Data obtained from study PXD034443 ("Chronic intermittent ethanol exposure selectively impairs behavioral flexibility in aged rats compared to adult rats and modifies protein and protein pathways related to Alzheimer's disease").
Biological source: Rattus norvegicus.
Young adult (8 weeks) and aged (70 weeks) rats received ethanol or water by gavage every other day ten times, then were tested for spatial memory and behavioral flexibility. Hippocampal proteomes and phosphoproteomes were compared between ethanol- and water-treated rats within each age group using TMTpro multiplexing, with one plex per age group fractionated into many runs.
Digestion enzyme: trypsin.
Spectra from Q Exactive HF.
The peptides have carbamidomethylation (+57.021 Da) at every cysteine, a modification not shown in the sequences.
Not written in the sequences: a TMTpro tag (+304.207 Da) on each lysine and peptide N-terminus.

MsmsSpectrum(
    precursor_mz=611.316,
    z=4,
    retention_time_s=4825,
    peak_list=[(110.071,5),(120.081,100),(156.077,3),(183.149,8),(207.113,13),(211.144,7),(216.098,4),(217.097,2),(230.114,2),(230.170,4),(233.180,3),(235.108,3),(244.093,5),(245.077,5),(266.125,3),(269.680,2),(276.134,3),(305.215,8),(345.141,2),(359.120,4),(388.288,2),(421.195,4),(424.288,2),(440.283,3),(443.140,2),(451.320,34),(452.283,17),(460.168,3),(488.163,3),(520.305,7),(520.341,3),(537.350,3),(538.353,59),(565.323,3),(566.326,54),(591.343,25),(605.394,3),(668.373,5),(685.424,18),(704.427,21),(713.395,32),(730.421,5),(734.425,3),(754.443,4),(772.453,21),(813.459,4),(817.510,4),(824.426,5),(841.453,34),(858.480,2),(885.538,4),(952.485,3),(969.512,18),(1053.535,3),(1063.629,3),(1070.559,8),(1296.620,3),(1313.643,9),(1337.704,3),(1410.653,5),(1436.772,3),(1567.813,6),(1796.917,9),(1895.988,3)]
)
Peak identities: 451.32 [y1 +K] | 538.35 [y2 +S] | 269.68 [y2^2] | 685.42 [y3 +F] | 772.45 [y4 +S] | 885.54 [y5 +L] | 452.28 [b1 +F] | 566.33 [b2 +N] | 713.40 [b3 +F] | 841.45 [b4 +Q] | 969.51 [b5 +Q] | 1070.56 [b6 +T] | 1313.64 [b8 +NE] | 520.34 [y2-H2O] | 754.44 [y4-H2O] | 824.43 [b4-NH3] | 952.49 [b5-NH3] | 1053.54 [b6-NH3] | 1296.62 [b8-NH3] | 1410.65 [b9-H2O] | 424.29 [a1] | 813.46 [a4] | 207.11 [internal SF-CO] | 216.10 [internal TN] | 217.10 [internal SF-H2O] | 230.11 [internal QT] | 235.11 [internal SF] | 244.09 [internal NE] | 245.08 [internal ED] | 276.13 [internal FQ] | 345.14 [internal TNE] | 359.12 [internal NED] | 460.17 [internal TNED] | 488.16 [internal NEDE] | 120.08 [imm. F] | 305.22 [cleaved tag]
Call: FNFQQTNEDELSFSK
Posterior probability: 99%
Mods: only the fixed ones | Chemical formula: C97[13C]14H166N22[15N]4O35 | Calculated mass: 2441.2360 Da | Explained intensity: 77% | Cleavages seen: 12 of 14 | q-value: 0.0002 | Neutral mass: 2441.235 Da | Order not shown by the fragments: N7-E8, D9-E10